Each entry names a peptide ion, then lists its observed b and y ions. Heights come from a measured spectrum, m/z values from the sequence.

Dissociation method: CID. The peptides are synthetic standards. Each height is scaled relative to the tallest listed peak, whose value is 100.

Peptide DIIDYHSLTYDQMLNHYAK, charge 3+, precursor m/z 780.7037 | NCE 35
229.118 Th / 4 "b2"
342.202 Th / 3 "b3"
373.203 Th / 2 "y6(2+)"
381.213 Th / 4 "y3"
422.695 Th / 1 "b7(2+)"
438.723 Th / 2 "y7(2+)"
457.229 Th / 4 "b4"
479.237 Th / 1 "b8(2+)"
502.753 Th / 6 "y8(2+)"
518.272 Th / 6 "y4"
560.266 Th / 1 "y9(2+)"
611.293 Th / 1 "b10(2+)"
620.293 Th / 4 "b5"
632.315 Th / 11 "y5"
641.798 Th / 8 "y10(2+)"
668.806 Th / 3 "b11(2+)"
692.322 Th / 6 "y11(2+)"
732.836 Th / 6 "b12(2+)"
745.399 Th / 23 "y6"
748.864 Th / 8 "y12(2+)"
757.352 Th / 7 "b6"
792.380 Th / 17 "y13(2+)"
798.356 Th / 2 "b13(2+)"
844.384 Th / 3 "b7"
854.898 Th / 1 "b14(2+)"
860.909 Th / 46 "y14(2+)"
876.440 Th / 10 "y7"
911.919 Th / 1 "b15(2+)"
942.441 Th / 42 "y15(2+)"
957.468 Th / 4 "b8"
980.449 Th / 7 "b16(2+)"
999.954 Th / 93 "y16(2+)"
1004.498 Th / 5 "y8"
1056.496 Th / 100 "y17(2+)"
1058.515 Th / 8 "b9"
1061.981 Th / 16 "b17(2+)"
1097.499 Th / 19 "b18(2+)"
1119.525 Th / 3 "y9"
1221.579 Th / 2 "b10"
1282.589 Th / 2 "y10"
1336.606 Th / 11 "b11"
1383.636 Th / 1 "y11"
1464.664 Th / 3 "b12"
1496.720 Th / 1 "y12"
1583.752 Th / 1 "y13"
1595.705 Th / 1 "b13"
1708.789 Th / 1 "b14"
1822.832 Th / 1 "b15"

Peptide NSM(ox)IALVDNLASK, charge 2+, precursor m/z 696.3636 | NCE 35
202.082 Th / 1 "b2"
234.145 Th / 8 "y2"
305.182 Th / 9 "y3"
324.172 Th / 1 "y6(2+)"
349.118 Th / 30 "b3"
418.266 Th / 5 "y4"
430.248 Th / 1 "y8(2+)"
462.202 Th / 22 "b4"
522.308 Th / 1 "y10(2+)"
532.309 Th / 18 "y5"
533.239 Th / 28 "b5"
595.826 Th / 20 "y11(2+)"
639.342 Th / 12 "y12(2+)"
646.323 Th / 34 "b6"
647.336 Th / 95 "y6"
745.391 Th / 32 "b7"
746.404 Th / 100 "y7"
859.488 Th / 69 "y8"
860.418 Th / 36 "b8"
930.525 Th / 92 "y9"
974.461 Th / 3 "b9"
1043.609 Th / 31 "y10"
1087.545 Th / 10 "b10"
1158.582 Th / 14 "b11"
1190.645 Th / 6 "y11"
1245.614 Th / 4 "b12"
1277.677 Th / 1 "y12"

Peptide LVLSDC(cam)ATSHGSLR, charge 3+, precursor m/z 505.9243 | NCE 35
175.119 Th / 1 "y1"
188.121 Th / 1 "y3(2+)"
213.160 Th / 11 "b2"
285.161 Th / 1 "y5(2+)"
288.203 Th / 1 "y2"
326.244 Th / 2 "b3"
328.677 Th / 1 "y6(2+)"
375.235 Th / 1 "y3"
379.201 Th / 1 "y7(2+)"
413.276 Th / 1 "b4"
432.257 Th / 1 "y4"
494.735 Th / 3 "y9(2+)"
528.303 Th / 1 "b5"
542.758 Th / 1 "b10(2+)"
552.249 Th / 4 "y10(2+)"
569.315 Th / 1 "y5"
571.269 Th / 1 "b11(2+)"
595.765 Th / 16 "y11(2+)"
614.785 Th / 1 "b12(2+)"
652.307 Th / 100 "y12(2+)"
656.347 Th / 1 "y6"
671.327 Th / 1 "b13(2+)"
688.333 Th / 1 "b6"
701.841 Th / 3 "y13(2+)"
757.395 Th / 1 "y7"
759.371 Th / 1 "b7"
828.432 Th / 1 "y8"
860.418 Th / 1 "b8"
988.463 Th / 1 "y9"